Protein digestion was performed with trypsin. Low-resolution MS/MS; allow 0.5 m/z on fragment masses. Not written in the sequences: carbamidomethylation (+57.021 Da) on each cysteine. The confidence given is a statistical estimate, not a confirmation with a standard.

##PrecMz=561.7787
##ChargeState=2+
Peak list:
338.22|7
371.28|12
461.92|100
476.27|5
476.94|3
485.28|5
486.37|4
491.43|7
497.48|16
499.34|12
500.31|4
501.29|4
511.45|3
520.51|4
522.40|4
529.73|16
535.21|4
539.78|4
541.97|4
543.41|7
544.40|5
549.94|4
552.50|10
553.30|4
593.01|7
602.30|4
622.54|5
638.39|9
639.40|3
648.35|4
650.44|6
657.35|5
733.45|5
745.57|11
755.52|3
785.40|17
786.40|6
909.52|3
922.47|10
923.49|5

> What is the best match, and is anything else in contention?
TVHFFASADK (confidence 0.99)

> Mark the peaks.
338.22 → b3
461.92 → y8++
485.28 → b4
638.39 → y6
639.40 → y6 13C
785.40 → y7
786.40 → y7 13C
922.47 → y8
923.49 → y8 13C